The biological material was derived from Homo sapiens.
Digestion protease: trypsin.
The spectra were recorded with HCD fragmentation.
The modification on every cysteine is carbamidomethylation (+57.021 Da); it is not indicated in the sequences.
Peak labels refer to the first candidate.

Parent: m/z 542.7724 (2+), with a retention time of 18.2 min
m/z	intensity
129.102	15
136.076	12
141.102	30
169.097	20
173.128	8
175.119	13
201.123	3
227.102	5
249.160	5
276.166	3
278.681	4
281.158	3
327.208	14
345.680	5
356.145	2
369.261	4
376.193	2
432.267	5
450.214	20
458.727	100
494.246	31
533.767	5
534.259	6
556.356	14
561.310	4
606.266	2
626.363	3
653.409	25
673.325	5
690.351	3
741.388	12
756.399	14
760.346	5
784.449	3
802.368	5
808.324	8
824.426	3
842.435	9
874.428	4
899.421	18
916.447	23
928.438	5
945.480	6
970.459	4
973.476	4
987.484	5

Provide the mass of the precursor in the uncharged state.
Taking the proton mass 1.00728 off the m/z and then multiplying by 2 gives 1083.530 Da.

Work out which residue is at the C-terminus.
Arginine, symbol R.

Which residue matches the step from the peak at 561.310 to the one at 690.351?
Subtraction gives 129.041, which matches the residue mass of glutamate (E) (129.043).

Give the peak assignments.
y(1) +R: 175.119
y(2) +T: 276.166
y(3) +R: 432.267
y(4) +E: 561.310
y(4)++: 281.158
y(5) +E: 690.351
y(5)++: 345.680
y(7) +PE: 916.447
y(7)++: 458.727
y(8) +A: 987.484
y(8)++: 494.246
b(2) +PA: 169.097
y(5)-NH3: 673.325
y(6)-NH3: 802.368
y(7)-NH3: 899.421
y(7)-NH3++: 450.214
y(8)-NH3: 970.459
a(2): 141.102
precursor-H2O++: 533.767
precursor-NH3++: 534.259
PE internal: 227.102
PEE internal: 356.145

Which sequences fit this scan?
{"PAPEEERTR": "almost certain"}

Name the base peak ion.
It is y(7)++ at m/z 458.727: the last 7 residues (PEEERTR), charge 2+.

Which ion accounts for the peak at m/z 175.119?
Peak m/z 175.119 -> y(1): the last residue (R), charge 1+.

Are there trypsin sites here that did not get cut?
1, on the C-terminal side of R7.